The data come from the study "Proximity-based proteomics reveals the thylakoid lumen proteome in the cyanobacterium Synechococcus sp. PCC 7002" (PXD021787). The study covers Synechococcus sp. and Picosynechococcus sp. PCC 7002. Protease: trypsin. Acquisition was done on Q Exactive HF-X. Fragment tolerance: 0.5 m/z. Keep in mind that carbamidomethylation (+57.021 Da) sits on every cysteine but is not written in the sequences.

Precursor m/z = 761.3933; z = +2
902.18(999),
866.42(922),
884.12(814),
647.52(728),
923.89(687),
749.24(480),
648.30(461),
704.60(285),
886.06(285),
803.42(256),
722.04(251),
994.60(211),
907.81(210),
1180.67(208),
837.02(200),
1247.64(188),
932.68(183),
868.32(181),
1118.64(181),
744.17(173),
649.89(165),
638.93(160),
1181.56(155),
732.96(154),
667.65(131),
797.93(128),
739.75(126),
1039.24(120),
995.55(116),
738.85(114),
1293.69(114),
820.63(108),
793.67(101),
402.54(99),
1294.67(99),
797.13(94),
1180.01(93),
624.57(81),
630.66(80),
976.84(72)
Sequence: VELGENSYDIAIAK - probable
PTMs: none; Formula: C67H108N16O24; Precursor mass error: -0.1 ppm; Explained intensity: 18%; Backbone bonds with an ion: 5 of 13; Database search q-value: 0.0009; Protein: 3-dehydroquinate synthase (aroB, B1XKA0); Residues: 7-20; Stretches of unproven order: V1-E2, G4-E5, N6-S7, D9-K14
Peak annotations: 630.66 y6; 793.67 y7; 994.60 y9; 1180.67 y11; 1293.69 y12; 647.52 y12^2+; 995.55 y9 13C; 1181.56 y11 13C; 1294.67 y12 13C